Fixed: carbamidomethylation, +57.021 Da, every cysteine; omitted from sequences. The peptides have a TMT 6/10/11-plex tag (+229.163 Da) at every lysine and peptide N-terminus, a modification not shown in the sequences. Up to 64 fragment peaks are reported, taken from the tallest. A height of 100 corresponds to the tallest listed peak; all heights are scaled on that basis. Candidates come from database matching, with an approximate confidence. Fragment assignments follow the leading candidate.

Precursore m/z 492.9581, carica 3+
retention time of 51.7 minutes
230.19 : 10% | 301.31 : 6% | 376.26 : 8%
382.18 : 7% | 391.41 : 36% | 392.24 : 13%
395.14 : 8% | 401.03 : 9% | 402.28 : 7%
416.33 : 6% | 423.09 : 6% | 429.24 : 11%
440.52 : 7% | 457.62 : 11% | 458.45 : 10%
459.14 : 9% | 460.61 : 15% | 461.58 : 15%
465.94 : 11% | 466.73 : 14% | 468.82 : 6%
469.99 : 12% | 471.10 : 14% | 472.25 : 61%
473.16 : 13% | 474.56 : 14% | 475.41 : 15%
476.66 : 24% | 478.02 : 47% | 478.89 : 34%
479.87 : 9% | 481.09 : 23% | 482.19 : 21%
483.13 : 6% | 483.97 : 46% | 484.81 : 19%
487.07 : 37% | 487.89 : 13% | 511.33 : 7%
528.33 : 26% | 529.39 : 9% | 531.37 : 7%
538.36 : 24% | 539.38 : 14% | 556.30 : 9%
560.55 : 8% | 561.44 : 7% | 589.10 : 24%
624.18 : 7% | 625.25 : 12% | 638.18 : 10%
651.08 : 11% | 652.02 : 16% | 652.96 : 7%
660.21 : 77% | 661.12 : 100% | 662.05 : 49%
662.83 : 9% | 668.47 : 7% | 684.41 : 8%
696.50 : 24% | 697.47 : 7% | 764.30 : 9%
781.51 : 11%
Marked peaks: 301.31 is b1, 391.41 is y8^2+, 475.41 is y10^2+, 487.07 is precursor-H2O^3+, 528.33 is b4, 529.39 is b4 M+1, 538.36 is y5-H2O, 556.30 is y5, 589.10 is y13^2+, 625.25 is b5, 652.02 is b13^2+, 668.47 is a6, 684.41 is y7, 696.50 is b6, 697.47 is b6 M+1, 781.51 is y8
Suggested sequence: AVAGPAPGAGARPR
Confidence: confident, 99%
Alternatives: none
PTMs: only the fixed ones | Elemental formula: C61[13C]4H110N21[15N]O17 | Calculated monoisotopic mass: 1475.8524 Da | Bonds covered: 7 of 13 | Neutral mass: 1475.852 Da

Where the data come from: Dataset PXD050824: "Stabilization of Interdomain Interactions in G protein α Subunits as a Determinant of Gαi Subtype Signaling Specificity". Sample source (organism): Homo sapiens. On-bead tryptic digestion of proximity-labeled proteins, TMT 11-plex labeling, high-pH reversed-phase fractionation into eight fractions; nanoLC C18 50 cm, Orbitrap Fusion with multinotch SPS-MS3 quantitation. The digest was prepared with trypsin. Run on Orbitrap Fusion, fragmented with CID. Fragment tolerance: 0.5 m/z.